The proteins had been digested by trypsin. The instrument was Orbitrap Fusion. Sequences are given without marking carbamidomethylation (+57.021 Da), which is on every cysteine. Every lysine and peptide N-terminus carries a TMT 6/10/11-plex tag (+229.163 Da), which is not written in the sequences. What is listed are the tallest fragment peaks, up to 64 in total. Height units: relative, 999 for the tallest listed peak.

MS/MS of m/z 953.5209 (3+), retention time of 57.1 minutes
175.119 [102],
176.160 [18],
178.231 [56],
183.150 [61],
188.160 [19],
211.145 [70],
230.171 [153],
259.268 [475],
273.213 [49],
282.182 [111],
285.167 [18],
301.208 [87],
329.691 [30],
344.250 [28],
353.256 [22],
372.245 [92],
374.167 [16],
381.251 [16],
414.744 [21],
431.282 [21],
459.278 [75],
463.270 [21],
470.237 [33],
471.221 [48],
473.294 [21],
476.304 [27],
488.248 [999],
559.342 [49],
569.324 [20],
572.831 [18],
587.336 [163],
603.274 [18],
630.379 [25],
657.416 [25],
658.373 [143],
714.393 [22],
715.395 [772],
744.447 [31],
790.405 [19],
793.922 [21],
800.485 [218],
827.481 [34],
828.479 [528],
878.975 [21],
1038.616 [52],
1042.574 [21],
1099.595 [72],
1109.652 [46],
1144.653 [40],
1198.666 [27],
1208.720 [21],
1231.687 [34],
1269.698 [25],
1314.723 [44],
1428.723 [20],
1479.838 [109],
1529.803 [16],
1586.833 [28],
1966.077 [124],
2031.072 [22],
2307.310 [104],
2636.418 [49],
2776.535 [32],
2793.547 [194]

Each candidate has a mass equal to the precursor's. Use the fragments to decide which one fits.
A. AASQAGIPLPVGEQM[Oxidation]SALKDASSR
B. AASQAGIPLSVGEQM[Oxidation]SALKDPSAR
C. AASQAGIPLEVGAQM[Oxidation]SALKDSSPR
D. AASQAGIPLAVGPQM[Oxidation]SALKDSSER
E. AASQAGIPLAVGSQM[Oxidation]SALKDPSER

Candidate E, AASQAGIPLAVGSQM[Oxidation]SALKDPSER. Ion types: b and y; matched: 10 for A, 10 for B, 10 for C, 12 for D and 17 for E.

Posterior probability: 0.99
Annotation:
- 175.119: y1
- 183.150: internal IP-CO
- 211.145: internal IP
- 230.171: cleaved tag
- 273.213: a1
- 282.182: internal PLA
- 301.208: b1
- 344.250: a2
- 372.245: b2
- 374.167: y3-NH3
- 381.251: internal GIPL
- 431.282: a3
- 459.278: b3
- 470.237: y4-H2O
- 471.221: y4-NH3
- 473.294: internal KD
- 488.248: y4
- 559.342: a4
- 569.324: b4-H2O
- 572.831: y8 2+
- 587.336: b4
- 603.274: y5
- 630.379: a5
- 657.416: internal ALKD
- 658.373: b5
- 715.395: b6
- 800.485: a7
- 828.479: b7
- 1038.616: b9
- 1109.652: b10
- 1144.653: y8
- 1208.720: b11
- 1231.687: y9
- 1269.698: b22-NH3 2+
- 1314.723: y10-CH4SO
- 1586.833: y13-CH4SO
- 2031.072: y17
- 2307.310: b20-CH4SO